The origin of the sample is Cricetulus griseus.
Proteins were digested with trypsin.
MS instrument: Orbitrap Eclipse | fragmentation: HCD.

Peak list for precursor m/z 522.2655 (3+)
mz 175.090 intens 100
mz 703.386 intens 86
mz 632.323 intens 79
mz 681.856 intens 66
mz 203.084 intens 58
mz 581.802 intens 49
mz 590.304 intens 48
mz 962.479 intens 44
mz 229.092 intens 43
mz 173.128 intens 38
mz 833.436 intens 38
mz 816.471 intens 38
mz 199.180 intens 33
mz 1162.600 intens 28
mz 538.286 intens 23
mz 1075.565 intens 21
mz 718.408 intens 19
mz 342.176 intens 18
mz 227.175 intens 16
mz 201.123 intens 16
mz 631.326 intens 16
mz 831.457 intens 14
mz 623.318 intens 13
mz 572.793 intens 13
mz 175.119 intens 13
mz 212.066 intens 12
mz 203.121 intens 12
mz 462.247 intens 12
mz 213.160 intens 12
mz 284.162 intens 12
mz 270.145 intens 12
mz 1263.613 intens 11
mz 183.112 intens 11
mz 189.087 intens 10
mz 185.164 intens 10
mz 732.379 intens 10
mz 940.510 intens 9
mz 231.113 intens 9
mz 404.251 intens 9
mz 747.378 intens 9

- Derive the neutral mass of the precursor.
  Applying (m/z − 1.00728) × 3 yields 1563.775 Da.

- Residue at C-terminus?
  It is lysine (K).

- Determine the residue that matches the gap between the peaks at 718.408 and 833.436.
  Gap 115.028: aspartate (D), residue mass 115.027.

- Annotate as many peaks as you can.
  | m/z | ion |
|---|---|
| 404.251 | y(3)+ |
| 718.408 | y(6)+ |
| 833.436 | y(7)+ |
| 962.479 | y(8)+ |
| 1075.565 | y(9)+ |
| 538.286 | y(9)++ |
| 1162.600 | y(10)+ |
| 581.802 | y(10)++ |
| 632.323 | y(11)++ |
| 681.856 | y(12)++ |
| 747.378 | y(13)++ |
| 203.084 | b(2)+ |
| 572.793 | y(10)-H2O++ |
| 623.318 | y(11)-H2O++ |
| 175.090 | a(2)+ |
| 173.128 | int. VT-CO |
| 183.112 | int. VT-H2O |
| 189.087 | int. TS |
| 201.123 | int. VT |

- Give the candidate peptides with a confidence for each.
  AMVTSLEDSLNKEK
Match probability: 99%
Alternative assignments: -
Likely co-fragmented peptide: NNIIQTWR, 2+, precursor 522.78. Ions: y(1)+ 175.119, b(2)+ 229.092, b(3)+ 342.176, y(3)+ 462.247, y(4)+ 590.304, y(5)+ 703.386, y(6)+ 816.471